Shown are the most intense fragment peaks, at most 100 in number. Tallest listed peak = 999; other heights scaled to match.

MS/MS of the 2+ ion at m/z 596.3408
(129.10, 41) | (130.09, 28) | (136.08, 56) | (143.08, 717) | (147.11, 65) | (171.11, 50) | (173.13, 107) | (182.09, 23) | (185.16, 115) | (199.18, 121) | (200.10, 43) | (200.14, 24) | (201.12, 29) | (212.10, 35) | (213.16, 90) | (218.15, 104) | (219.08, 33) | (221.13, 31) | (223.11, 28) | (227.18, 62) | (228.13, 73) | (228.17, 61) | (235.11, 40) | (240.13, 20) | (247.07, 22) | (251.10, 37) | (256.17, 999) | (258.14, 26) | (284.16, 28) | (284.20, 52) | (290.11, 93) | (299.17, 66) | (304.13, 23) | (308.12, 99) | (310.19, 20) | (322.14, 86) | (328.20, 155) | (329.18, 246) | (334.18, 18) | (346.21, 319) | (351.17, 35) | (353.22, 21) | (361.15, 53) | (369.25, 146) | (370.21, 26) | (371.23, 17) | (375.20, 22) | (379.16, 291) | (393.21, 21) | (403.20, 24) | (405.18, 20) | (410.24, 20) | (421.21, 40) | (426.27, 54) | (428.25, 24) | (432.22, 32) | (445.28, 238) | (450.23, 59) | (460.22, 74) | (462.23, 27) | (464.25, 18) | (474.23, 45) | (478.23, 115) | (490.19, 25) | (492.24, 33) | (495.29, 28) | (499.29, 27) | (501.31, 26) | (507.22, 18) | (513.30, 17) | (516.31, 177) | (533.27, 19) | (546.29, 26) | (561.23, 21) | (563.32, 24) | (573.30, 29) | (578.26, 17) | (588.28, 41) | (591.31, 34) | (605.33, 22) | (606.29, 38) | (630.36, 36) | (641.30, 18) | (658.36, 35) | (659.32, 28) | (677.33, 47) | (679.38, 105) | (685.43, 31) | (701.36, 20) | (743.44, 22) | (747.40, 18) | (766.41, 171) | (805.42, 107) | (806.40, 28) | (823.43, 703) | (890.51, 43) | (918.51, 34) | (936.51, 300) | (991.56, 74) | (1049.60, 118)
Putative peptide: (carb)-VLLGSYAVQAK (very high)
Modified residues: carbamylation on the N-terminus | Calculated mass: 1190.6659 Da | Precursor error: +0.9 ppm | Share of listed intensity explained: 79% | Protein: Ezrin (EZR, P15311) | Residues: 123-133 | Taxon: Homo sapiens | Neutral mass: 1190.667 Da | Order taken from the database: none
Annotation: {"y1-H2O": 129.10, "y1-NH3": 130.09, "immonium Y": 136.08, "b1": 143.08, "y1": 147.11, "internal-LG": 171.11, "internal-LL-CO": 199.18, "internal-QA": 200.10, "y2-H2O": 200.14, "y2-NH3": 201.12, "y2": 218.15, "internal-SY-CO": 223.11, "internal-LL": 227.18, "internal-VQ": 228.13, "a2": 228.17, "internal-YA": 235.11, "internal-LGS-H2O": 240.13, "internal-SY": 251.10, "b2": 256.17, "internal-LGS": 258.14, "internal-LLG": 284.20, "internal-GSY-H2O": 290.11, "internal-AVQ": 299.17, "internal-SYA-H2O": 304.13, "internal-GSY": 308.12, "internal-SYA": 322.14, "y3-H2O": 328.20, "y3-NH3": 329.18, "internal-YAV": 334.18, "y3": 346.21, "b3": 369.25, "internal-AVQA": 370.21, "internal-LLGS": 371.23, "internal-GSYA": 379.16, "internal-LGSY": 421.21, "b4": 426.27, "y4-NH3": 428.25, "y4": 445.28, "internal-YAVQ": 462.23, "b5-H2O": 495.29, "y5-NH3": 499.29, "b5": 513.30, "y5": 516.31, "b6-H2O": 658.36, "y6": 679.38, "b7": 747.40, "y7": 766.41, "y8-H2O": 805.42, "y8-NH3": 806.40, "y8": 823.43, "y9-H2O": 918.51, "y9": 936.51, "y10": 1049.60}

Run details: The sample is from Homo sapiens. Sample conditions: clinical group: histologically normal; time: adult; material: CD4+ T cells; extract: basic reversed-phase peptide fractionation; method: basic reversed-phase fractionation, LTQ Orbitrap Elite; fraction: 13. Fragmentation used: HCD.